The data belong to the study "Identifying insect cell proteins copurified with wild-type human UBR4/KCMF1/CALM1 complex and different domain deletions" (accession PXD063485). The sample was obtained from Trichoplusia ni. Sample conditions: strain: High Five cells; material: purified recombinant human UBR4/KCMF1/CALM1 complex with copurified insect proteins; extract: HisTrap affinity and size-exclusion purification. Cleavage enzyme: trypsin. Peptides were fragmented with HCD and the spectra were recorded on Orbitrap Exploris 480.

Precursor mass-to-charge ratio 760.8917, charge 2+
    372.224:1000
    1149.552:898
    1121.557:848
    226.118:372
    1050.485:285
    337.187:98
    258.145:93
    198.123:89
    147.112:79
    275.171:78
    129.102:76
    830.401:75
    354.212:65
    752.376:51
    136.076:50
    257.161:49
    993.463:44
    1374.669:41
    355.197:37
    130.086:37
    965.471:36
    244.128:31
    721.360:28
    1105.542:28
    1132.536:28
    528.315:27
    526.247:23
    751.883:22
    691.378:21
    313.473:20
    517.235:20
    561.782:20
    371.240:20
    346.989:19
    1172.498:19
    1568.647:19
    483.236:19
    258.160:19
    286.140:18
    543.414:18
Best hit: LTRDETNYGVPQK
Estimated confidence: 0.99
Mods: none
Intensity explained: 92%
Protein's organism: Trichoplusia ni
Precursor neutral mass: 1519.769 Da
Annotated peaks:
m/z 129.10: y1-H2O
m/z 130.09: y1-NH3
m/z 136.08: immonium Y
m/z 147.11: y1
m/z 198.12: internal PQ-CO
m/z 226.12: internal PQ
m/z 257.16: y2-H2O
m/z 258.15: y2-NH3
m/z 275.17: y2
m/z 354.21: b3-NH3
m/z 355.20: y3-NH3
m/z 371.24: b3
m/z 372.22: y3
m/z 517.24: b9-NH3++
m/z 528.32: y5
m/z 691.38: y6
m/z 751.88: precursor-H2O++
m/z 752.38: precursor-NH3++
m/z 830.40: b7
m/z 965.47: a8
m/z 993.46: b8
m/z 1050.49: b9
m/z 1121.56: a10
m/z 1132.54: b10-NH3
m/z 1149.55: b10
m/z 1374.67: b12